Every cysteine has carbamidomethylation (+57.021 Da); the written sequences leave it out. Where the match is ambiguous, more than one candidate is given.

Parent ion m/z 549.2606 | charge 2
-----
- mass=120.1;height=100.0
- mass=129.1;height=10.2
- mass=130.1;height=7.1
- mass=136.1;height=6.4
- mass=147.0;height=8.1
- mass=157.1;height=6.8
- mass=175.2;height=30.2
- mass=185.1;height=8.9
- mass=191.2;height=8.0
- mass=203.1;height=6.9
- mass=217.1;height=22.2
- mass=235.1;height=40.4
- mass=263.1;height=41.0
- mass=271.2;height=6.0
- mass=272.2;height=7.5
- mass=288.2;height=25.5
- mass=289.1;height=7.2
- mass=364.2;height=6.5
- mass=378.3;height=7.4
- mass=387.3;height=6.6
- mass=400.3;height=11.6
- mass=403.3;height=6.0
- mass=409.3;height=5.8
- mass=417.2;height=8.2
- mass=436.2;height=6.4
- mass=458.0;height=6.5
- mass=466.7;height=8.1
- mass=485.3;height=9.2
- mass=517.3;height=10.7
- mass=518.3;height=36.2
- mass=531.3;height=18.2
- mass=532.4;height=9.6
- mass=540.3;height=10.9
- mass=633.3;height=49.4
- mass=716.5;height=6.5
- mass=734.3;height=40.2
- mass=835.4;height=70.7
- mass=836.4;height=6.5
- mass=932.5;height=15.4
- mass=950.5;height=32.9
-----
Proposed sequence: FDTTDTQ(deam)LR
Match probability: 0.98
Molecular formula: C46H72N12O19
Calculated monoisotopic mass: 1096.5037 Da
Share of listed intensity explained: 63%
Cleavages seen: 8 of 8
Residues the ladder does not order: none
Annotated peaks: 835.4 (y7+), 633.3 (y5+), 263.1 (b2+), 235.1 (a2+), 734.3 (y6+), 518.3 (y4+), 950.5 (y8+), 175.2 (y1+), 288.2 (y2+), 932.5 (y8-H2O+), 400.3 (y3-NH3+), 540.3 (precursor-H2O++), 417.2 (y3+), 466.7 (y8-H2O++), 157.1 (y1-H2O+), 364.2 (b3+), 716.5 (y6-H2O+), 836.4 (y7+ isotope), 271.2 (y2-NH3+), 409.3 (y7-H2O++)

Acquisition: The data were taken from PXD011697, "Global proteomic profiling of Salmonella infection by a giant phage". Sample from Salmonella phage SPN3US. Sample conditions: material: cells; medium: M9CA medium with glucose. The protein sample was treated with trypsin for digestion. Source instrument: Orbitrap Fusion Lumos. Fragments were measured at unit resolution, so match them within 0.5 m/z.